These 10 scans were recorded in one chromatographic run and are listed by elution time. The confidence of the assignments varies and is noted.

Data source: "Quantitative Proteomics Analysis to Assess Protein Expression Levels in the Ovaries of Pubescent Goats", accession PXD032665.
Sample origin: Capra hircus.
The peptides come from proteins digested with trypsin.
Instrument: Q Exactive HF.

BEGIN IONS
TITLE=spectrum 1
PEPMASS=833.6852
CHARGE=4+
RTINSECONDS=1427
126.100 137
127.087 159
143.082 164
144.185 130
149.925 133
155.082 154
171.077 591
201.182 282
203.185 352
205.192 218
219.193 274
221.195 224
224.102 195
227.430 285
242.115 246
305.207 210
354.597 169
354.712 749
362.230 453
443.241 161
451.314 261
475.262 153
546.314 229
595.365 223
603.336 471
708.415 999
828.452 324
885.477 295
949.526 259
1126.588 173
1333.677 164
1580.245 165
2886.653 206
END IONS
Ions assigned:
127.087	internal GP-CO
143.082	internal P[Oxidation]G-CO
155.082	internal GP
171.077	internal P[Oxidation]G
354.712	y4++
362.230	b1
451.314	y1
475.262	y7++
546.314	b3
595.365	y3
603.336	b4
708.415	y4
828.452	b6
885.477	b7
949.526	y7
1126.588	b10
Peptide candidates:
1) [iTRAQ8plex]-GPSGPQGPSGPP[Oxidation]GP[Oxidation]K[iTRAQ8plex]GNSGEP[Oxidation]GAP[Oxidation]GSK[iTRAQ8plex] (15%)
2) [iTRAQ8plex]-GPSGPQGPSGP[Oxidation]P[Oxidation]GPK[iTRAQ8plex]GNSGEP[Oxidation]GAP[Oxidation]GSK[iTRAQ8plex] (15%)
The fragments leave the site open.

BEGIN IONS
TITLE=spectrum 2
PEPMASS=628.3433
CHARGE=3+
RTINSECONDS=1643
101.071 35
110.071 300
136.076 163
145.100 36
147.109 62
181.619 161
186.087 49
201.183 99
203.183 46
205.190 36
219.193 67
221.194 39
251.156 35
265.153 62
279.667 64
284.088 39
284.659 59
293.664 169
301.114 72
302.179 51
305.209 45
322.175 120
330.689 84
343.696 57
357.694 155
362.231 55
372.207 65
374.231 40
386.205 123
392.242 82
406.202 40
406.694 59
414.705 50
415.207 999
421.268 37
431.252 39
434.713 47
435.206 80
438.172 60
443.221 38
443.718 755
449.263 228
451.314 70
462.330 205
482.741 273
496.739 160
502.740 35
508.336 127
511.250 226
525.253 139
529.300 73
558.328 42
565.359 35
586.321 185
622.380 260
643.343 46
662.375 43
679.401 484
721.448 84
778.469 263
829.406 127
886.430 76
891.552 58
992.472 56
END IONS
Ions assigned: nothing assigned
Peptide candidates: unidentified

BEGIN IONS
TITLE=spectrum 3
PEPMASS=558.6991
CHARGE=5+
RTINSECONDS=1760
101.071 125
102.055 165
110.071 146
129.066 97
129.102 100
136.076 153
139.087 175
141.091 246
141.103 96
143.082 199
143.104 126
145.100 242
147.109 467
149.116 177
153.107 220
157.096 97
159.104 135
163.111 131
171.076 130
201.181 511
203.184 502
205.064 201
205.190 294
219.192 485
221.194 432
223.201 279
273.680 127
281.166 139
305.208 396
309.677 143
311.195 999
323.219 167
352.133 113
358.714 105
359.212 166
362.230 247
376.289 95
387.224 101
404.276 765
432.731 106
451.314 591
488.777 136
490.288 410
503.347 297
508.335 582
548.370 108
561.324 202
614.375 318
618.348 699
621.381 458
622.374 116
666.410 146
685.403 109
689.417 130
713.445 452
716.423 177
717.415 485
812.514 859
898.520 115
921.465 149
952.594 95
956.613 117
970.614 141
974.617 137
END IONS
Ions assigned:
101.071	Imm-Q
102.055	Imm-E
305.208	whole tag
311.195	y3++
362.230	b1
451.314	y1
490.288	b2
508.335	y2
561.324	b3
618.348	b4
621.381	y3
689.417	a5
716.423	internal P[Oxidation]GP[Oxidation]K[iTRAQ8plex]
717.415	b5
921.465	b7
Peptide candidates:
1) [iTRAQ8plex]-GQAGVM[Oxidation]GFP[Oxidation]GP[Oxidation]K[iTRAQ8plex]GAAGEP[Oxidation]GK[iTRAQ8plex] (35%)

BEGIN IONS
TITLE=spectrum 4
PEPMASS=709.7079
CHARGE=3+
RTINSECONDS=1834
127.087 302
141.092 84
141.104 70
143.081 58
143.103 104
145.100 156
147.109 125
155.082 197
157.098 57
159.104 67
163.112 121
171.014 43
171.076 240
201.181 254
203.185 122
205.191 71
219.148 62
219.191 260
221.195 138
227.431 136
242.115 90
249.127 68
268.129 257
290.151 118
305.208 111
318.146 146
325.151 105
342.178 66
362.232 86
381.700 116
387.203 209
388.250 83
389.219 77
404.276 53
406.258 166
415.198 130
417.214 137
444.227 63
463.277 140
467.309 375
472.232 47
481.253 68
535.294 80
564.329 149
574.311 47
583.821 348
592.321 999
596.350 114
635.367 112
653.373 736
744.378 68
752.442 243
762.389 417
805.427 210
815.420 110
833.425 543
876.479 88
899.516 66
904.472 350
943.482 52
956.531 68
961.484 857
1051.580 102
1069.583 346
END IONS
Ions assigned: nothing assigned
Peptide candidates: unidentified

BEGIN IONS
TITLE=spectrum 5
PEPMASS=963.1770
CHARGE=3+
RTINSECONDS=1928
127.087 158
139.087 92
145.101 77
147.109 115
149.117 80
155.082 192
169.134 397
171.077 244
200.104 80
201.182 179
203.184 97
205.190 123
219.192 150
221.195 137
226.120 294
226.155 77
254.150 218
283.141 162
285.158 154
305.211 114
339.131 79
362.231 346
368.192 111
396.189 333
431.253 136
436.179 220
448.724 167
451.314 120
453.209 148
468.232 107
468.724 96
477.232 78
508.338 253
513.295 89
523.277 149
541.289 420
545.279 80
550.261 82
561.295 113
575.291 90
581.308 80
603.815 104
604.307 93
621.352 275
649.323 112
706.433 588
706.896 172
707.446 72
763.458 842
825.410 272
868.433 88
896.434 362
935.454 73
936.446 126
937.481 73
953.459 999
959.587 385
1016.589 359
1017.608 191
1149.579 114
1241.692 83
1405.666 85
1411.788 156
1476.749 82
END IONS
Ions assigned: nothing assigned
Peptide candidates: no reliable match

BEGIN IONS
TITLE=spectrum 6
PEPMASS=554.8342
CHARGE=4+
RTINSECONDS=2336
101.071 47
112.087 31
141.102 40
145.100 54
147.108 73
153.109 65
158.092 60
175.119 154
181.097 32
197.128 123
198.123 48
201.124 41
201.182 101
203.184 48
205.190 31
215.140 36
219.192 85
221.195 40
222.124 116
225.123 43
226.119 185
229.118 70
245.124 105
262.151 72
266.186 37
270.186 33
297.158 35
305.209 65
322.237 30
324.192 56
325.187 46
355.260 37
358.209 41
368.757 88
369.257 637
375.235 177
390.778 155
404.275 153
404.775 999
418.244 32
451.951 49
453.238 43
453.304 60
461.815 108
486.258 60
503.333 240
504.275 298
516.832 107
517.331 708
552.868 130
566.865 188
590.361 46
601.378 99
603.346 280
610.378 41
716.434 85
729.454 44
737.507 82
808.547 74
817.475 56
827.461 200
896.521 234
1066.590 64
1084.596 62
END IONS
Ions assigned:
101.071	Imm-Q
112.087	Imm-R-NH3
158.092	y1-NH3
175.119	y1
197.128	internal TL-H2O
198.123	internal PQ-CO
201.124	internal IS
215.140	internal TL
226.119	internal PQ
229.118	internal VE
245.124	y2-NH3
262.151	y2
305.209	whole tag
325.187	internal PQV
358.209	y3-NH3
369.257	b1++
375.235	y3
404.775	b2++
453.304	b3++
486.258	y4-H2O
504.275	y4
517.331	b4++
566.865	b5++
601.378	b6++
603.346	y5
716.434	y6
737.507	b1
808.547	b2
817.475	y7
896.521	y8-H2O
1066.590	y10-H2O
1084.596	y10
Peptide candidates:
1) [iTRAQ8plex]-K[iTRAQ8plex]APQVS[Dehydrated]TPTLVEISR (40%)
2) [iTRAQ8plex]-K[iTRAQ8plex]APQVST[Dehydrated]PTLVEISR (25%)
3) [iTRAQ8plex]-K[iTRAQ8plex]APQVSTPT[Dehydrated]LVEISR (15%)
The fragments leave the site open.

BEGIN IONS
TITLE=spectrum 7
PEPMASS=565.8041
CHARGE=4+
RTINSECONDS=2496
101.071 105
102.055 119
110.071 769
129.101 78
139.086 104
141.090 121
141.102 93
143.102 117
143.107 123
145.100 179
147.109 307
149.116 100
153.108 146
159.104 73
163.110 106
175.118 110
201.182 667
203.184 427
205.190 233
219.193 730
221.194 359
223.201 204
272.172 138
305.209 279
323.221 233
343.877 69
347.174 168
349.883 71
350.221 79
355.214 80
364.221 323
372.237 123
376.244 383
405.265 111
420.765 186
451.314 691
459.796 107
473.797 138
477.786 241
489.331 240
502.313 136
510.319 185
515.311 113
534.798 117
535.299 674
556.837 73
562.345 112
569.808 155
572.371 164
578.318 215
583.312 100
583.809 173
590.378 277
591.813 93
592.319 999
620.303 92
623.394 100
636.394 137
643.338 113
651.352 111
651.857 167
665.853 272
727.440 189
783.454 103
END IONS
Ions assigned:
101.071	Imm-Q
110.071	Imm-H
305.209	whole tag
355.214	b4-H2O++
364.221	b4++
376.244	b1
420.765	b5++
451.314	y1
477.786	b6++
489.331	b2
535.299	b7++
562.345	y2-NH3
572.371	b3-H2O
583.312	b8-H2O++
583.809	b8-NH3++
590.378	b3
592.319	b8++
636.394	y3
665.853	b9++
727.440	b4
783.454	y4
Peptide candidates:
1) [iTRAQ8plex]-AITHLNN[Deamidated]NFM[Oxidation]FGQK[iTRAQ8plex] (70%)
2) [iTRAQ8plex]-AITHLNNN[Deamidated]FM[Oxidation]FGQK[iTRAQ8plex] (20%)
3) [iTRAQ8plex]-AITHLN[Deamidated]NNFM[Oxidation]FGQK[iTRAQ8plex] (10%)
The fragments leave the site open.

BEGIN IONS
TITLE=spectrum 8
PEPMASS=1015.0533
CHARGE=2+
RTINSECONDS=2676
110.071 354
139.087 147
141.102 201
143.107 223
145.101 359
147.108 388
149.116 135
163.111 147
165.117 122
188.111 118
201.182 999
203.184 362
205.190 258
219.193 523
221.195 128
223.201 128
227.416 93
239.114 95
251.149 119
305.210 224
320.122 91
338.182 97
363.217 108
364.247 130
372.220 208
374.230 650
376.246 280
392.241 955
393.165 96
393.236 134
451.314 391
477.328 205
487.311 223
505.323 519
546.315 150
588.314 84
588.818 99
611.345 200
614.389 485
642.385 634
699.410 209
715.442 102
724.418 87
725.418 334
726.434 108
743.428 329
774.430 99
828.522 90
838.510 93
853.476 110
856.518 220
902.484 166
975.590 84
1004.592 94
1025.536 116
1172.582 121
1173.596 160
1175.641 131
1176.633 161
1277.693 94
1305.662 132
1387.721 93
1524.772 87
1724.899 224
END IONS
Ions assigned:
110.071	Imm-H
305.210	whole tag
320.122	internal FGD
364.247	a1
392.241	b1
451.314	y1
477.328	a2
487.311	b2-H2O
505.323	b2
588.314	b8++
588.818	b8++ iso1
611.345	y2
614.389	a3
642.385	b3
724.418	y3
725.418	b4-H2O
743.428	b4
828.522	a5
838.510	b5-H2O
853.476	y4
856.518	b5
1025.536	y6
1172.582	y7
1175.641	b8
Peptide candidates:
1) [iTRAQ8plex]-SLHTLFGDELC[Carbamidomethyl]K[iTRAQ8plex] isolated at M+1 (99%)
Formula: C76[13C]14H146N22[15N]2O26S; Backbone bonds with an ion: 10 of 11; Order not fixed by the main ion series: G7-D8

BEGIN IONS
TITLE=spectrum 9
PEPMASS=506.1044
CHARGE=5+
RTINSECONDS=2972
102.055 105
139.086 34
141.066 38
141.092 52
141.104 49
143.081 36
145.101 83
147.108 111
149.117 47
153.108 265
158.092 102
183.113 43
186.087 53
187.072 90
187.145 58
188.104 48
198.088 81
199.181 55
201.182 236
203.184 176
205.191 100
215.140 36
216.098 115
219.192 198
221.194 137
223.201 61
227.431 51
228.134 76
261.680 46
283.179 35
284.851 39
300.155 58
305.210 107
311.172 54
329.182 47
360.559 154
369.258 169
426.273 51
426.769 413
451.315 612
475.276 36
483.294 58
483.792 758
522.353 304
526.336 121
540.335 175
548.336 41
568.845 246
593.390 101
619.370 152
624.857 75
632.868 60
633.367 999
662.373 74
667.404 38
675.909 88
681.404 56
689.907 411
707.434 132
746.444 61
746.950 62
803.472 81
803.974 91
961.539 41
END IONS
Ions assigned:
102.055	Imm-E
143.081	internal AA
158.092	internal NA-CO
186.087	internal NA
187.072	internal GE
187.145	internal TL-CO
198.088	internal NT-H2O
215.140	internal TL
216.098	internal NT
228.134	internal NL
261.680	y2++
300.155	internal LGE
305.210	whole tag
311.172	internal INT-H2O
329.182	internal INT
369.258	b1++
426.769	b2++
451.315	y1
475.276	b3-NH3++
483.792	b3++
522.353	y2
540.335	b4++
568.845	b5++
593.390	y3
624.857	b6-NH3++
633.367	b6++
689.907	b7++
707.434	y4
746.444	b8++
746.950	b8++ iso1
803.472	b9++
803.974	b9++ iso1
Peptide candidates:
1) [iTRAQ8plex]-K[iTRAQ8plex]N[Deamidated]NLGELINTLNAAK[iTRAQ8plex] (80%)
2) [iTRAQ8plex]-K[iTRAQ8plex]NN[Deamidated]LGELINTLNAAK[iTRAQ8plex] (20%)
The fragments leave the site open.

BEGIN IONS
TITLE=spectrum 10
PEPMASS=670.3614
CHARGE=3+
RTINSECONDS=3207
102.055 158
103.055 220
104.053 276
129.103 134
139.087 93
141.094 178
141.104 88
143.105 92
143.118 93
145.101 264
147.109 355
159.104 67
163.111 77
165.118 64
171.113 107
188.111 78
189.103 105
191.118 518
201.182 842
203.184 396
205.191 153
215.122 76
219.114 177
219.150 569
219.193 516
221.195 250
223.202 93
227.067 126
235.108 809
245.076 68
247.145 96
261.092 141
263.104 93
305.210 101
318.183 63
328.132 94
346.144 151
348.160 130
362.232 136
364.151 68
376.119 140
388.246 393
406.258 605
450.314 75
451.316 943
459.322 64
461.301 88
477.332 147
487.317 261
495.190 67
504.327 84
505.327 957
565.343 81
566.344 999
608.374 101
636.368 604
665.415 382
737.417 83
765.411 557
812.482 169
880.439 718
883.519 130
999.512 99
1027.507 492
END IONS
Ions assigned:
102.055	Imm-E
104.053	Imm-M
143.118	internal VA-CO
171.113	internal VA
191.118	internal AF-CO
219.114	internal AF
219.150	internal FV-CO
227.067	internal EN[Deamidated]-H2O
235.108	internal N[Deamidated]F-CO
245.076	internal EN[Deamidated]
247.145	internal FV
261.092	internal ME
263.104	internal N[Deamidated]F
305.210	whole tag
318.183	internal FVA
376.119	internal MEN[Deamidated]
406.258	b1
451.316	y1
477.332	a2
487.317	b2-H2O
505.327	b2
566.344	y2
608.374	a3
636.368	b3
665.415	y3
737.417	a4
765.411	b4
812.482	y4
880.439	b5
883.519	y5
999.512	a6
1027.507	b6
Peptide candidates:
1) [iTRAQ8plex]-TVMEN[Deamidated]FVAFVDK[iTRAQ8plex] (99%)
Formula: C78[13C]14H145N19[15N]2O26S; Backbone bonds with an ion: 11 of 11; Order not fixed by the main ion series: none